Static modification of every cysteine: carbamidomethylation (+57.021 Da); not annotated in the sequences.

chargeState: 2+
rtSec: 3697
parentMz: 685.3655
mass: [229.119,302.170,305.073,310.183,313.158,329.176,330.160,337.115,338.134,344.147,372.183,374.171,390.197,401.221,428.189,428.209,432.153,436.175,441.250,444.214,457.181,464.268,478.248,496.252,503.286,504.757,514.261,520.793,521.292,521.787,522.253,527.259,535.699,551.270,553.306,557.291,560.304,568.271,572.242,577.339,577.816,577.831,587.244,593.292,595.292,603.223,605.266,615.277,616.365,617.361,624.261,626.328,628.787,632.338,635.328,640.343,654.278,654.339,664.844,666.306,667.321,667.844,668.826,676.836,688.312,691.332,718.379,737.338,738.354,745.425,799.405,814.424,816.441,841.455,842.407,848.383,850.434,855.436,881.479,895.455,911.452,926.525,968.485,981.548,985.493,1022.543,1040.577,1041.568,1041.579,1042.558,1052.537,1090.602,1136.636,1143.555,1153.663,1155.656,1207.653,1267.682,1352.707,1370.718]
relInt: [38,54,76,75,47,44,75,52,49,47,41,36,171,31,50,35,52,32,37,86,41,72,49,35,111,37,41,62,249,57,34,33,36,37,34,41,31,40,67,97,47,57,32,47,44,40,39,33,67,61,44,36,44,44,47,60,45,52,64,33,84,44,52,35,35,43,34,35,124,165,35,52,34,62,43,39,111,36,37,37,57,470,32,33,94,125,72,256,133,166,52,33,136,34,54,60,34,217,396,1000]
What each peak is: 926.525 y9, 390.197 y3, 1136.636 y11-NH3, 1022.543 y10-H2O, 503.286 y4, 850.434 b9-NH3, 577.339 y11++, 444.214 b4, 330.160 b3, 1040.577 y10, 616.365 y5, 520.793 y10++, 302.170 a3, 1153.663 y11, 557.291 b5, 372.183 y3-H2O, 626.328 y12-NH3++, 737.338 b8-NH3, 666.306 b7-NH3, 1090.602 b11-H2O
ID: TDLNLS[-18.0106]GALIQDK, probability 0.85
Calculated mass: 1368.7249 Da; Share of listed intensity explained: 24%; Bonds covered: 7 of 12; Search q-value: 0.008

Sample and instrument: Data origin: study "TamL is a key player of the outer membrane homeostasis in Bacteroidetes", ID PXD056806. In terms of species, the sample is from Flavobacterium johnsoniae. Conditions of this sample: medium: CYE medium. The enzyme used for digestion was trypsin. Instrument of acquisition: timsTOF Pro.